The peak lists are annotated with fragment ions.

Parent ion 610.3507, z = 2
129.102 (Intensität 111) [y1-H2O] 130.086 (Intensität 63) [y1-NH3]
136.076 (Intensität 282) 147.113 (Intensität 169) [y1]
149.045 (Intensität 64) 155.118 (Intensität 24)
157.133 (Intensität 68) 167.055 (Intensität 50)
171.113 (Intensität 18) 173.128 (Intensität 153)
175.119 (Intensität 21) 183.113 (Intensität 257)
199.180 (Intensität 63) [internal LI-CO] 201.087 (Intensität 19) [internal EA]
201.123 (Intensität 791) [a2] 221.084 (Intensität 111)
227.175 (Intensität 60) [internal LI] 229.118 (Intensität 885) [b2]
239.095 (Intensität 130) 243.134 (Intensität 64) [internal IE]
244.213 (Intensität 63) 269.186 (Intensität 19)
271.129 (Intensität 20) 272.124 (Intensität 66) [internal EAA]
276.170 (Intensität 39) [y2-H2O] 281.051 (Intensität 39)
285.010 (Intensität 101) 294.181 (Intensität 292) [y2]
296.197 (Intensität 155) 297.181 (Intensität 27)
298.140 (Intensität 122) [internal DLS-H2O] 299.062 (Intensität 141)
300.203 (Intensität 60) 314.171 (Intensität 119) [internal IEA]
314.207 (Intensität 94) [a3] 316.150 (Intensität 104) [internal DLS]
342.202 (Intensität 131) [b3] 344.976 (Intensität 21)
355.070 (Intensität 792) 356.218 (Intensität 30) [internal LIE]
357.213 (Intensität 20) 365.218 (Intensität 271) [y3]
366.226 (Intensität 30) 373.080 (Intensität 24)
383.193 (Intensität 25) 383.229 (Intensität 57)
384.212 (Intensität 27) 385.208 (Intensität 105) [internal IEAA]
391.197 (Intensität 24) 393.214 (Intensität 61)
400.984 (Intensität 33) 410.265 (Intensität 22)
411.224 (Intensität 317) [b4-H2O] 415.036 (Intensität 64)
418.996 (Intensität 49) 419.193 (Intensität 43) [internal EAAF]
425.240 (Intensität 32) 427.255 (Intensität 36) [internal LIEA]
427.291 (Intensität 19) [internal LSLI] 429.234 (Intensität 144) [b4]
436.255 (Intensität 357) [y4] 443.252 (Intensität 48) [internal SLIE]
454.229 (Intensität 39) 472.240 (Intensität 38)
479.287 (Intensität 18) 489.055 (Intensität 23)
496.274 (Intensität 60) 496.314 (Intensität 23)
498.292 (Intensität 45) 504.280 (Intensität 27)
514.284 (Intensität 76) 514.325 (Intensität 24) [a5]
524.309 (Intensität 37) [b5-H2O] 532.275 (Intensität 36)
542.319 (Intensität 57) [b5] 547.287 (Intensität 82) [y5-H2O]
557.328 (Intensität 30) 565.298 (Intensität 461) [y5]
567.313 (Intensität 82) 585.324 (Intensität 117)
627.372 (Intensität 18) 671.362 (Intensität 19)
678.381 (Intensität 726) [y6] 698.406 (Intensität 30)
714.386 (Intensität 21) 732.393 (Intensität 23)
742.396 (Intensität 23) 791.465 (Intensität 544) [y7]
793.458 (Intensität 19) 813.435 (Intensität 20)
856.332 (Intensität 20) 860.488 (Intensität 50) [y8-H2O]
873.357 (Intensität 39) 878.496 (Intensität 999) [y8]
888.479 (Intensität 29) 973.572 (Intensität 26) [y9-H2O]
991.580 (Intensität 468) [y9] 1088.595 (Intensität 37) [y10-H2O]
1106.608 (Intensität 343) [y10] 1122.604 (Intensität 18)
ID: LDLSLIEAAFK (prob. 0.99)
Calculated monoisotopic mass: 1218.6860 Da | Mass error: +0.7 ppm | Bond coverage: 10 of 10 | Precursor neutral mass: 1218.687 Da

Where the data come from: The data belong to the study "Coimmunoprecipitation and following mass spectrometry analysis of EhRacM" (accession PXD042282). This one is from Entamoeba histolytica HM-1:IMSS. Sample conditions: strain: HM-1:IMSS; material: trophozoites; genotype: empty vector (pEhEx-HA mock); treatment: DSP crosslinking; medium: BIS medium; extract: anti-HA co-immunoprecipitation eluate. Protease used: trypsin. Note that the instrument was Orbitrap Fusion Lumos.